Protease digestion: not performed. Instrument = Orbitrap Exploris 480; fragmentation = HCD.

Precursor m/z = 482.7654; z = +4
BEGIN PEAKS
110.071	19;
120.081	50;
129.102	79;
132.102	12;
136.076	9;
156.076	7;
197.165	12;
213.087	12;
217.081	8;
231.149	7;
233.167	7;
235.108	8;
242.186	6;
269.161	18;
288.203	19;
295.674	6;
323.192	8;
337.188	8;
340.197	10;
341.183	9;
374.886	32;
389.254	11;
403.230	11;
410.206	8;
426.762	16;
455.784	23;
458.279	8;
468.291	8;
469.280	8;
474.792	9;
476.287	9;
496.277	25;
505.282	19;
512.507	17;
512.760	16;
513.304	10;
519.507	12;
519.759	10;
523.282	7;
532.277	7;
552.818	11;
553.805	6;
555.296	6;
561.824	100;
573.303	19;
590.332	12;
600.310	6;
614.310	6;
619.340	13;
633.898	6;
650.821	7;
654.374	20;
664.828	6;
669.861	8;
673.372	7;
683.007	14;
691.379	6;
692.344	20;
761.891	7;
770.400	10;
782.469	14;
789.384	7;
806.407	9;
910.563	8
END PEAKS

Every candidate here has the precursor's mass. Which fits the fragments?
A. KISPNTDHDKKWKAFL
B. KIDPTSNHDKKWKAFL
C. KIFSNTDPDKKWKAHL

(C)
Matched b and y ion counts: 2 for A, 2 for B and 20 for C.

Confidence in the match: secure
Assignments: 110.071 -> imm. H; 120.081 -> imm. F; 132.102 -> y1; 213.087 -> DP internal; 217.081 -> TD internal; 235.108 -> FS internal; 242.186 -> b2; 269.161 -> y2; 337.188 -> b6-H2O++; 340.197 -> y3; 341.183 -> PDK internal; 374.886 -> y9+++; 389.254 -> b3; 455.784 -> y7++; 458.279 -> b4-H2O; 468.291 -> y4; 469.280 -> PDKK internal; 476.287 -> b4; 513.304 -> y8++; 523.282 -> WKAH internal; 552.818 -> y9-H2O++; 561.824 -> y9++; 573.303 -> b5-NH3; 590.332 -> b5; 619.340 -> y10++; 654.374 -> y5; 669.861 -> y11++; 673.372 -> b6-H2O; 691.379 -> b6; 761.891 -> y13-NH3++; 770.400 -> y13++; 782.469 -> y6; 789.384 -> b7-NH3; 806.407 -> b7; 910.563 -> y7